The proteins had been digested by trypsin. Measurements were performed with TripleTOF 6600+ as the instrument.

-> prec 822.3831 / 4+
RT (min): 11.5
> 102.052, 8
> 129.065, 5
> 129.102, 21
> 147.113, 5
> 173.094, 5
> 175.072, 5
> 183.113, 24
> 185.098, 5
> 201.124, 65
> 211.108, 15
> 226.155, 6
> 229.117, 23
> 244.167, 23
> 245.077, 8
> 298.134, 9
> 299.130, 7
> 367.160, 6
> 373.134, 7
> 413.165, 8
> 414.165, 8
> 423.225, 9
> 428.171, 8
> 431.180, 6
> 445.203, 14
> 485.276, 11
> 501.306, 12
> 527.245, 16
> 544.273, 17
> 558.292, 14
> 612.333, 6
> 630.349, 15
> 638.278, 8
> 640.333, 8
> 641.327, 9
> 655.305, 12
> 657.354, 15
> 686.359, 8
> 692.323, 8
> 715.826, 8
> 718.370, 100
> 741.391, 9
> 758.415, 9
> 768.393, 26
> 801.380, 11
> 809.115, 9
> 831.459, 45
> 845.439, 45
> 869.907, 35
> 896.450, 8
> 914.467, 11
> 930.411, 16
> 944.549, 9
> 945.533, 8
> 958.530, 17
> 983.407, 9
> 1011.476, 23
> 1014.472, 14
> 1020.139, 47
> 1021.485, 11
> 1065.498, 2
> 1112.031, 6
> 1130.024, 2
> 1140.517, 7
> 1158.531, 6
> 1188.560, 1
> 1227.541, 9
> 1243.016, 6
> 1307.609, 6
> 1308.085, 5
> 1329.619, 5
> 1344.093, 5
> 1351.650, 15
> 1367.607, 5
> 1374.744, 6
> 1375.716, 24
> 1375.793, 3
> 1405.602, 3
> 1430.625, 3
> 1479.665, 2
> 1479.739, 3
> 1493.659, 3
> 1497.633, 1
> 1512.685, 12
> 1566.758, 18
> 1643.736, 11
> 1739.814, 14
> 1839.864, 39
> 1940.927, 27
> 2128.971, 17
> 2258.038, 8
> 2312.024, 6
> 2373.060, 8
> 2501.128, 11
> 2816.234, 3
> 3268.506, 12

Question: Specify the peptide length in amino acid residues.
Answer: Peptide length = 29 residues.

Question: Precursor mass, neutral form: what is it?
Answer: Computed: 3285.503 Da. Method: (m/z − 1.00728) × 4.

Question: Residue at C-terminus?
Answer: Lysine, written K.

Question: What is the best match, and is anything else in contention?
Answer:
  EVSDNKIQDESTTTGDSKYDDISQEEKPK	0.99

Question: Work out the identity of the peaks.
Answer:
| m/z | ion |
|---|---|
| 147.113 | y1 |
| 244.167 | y2 |
| 501.306 | y4 |
| 630.349 | y5 |
| 758.415 | y6 |
| 845.439 | y7 |
| 423.225 | y7^2+ |
| 958.530 | y8 |
| 1351.650 | y11 |
| 1479.739 | y12 |
| 1566.758 | y13 |
| 869.907 | y15^2+ |
| 1839.864 | y16 |
| 1940.927 | y17 |
| 1021.485 | y18^2+ |
| 2128.971 | y19 |
| 2258.038 | y20 |
| 2373.060 | y21 |
| 2501.128 | y22 |
| 1307.609 | y23^2+ |
| 1020.139 | y27^3+ |
| 229.117 | b2 |
| 431.180 | b4 |
| 914.467 | b8 |
| 1158.531 | b10 |
| 129.102 | y1-H2O |
| 226.155 | y2-H2O |
| 612.333 | y5-H2O |
| 741.391 | y6-NH3 |
| 211.108 | b2-H2O |
| 413.165 | b4-H2O |
| 655.305 | b6-H2O |
| 768.393 | b7-H2O |
| 896.450 | b8-H2O |
| 1011.476 | b9-H2O |
| 1140.517 | b10-H2O |
| 1227.541 | b11-H2O |
| 1430.625 | b13-NH3 |
| 715.826 | b13-NH3^2+ |
| 201.124 | a2 |
| 245.077 | internal DE |
| 445.203 | internal SDNK |
| 485.276 | internal KIQD |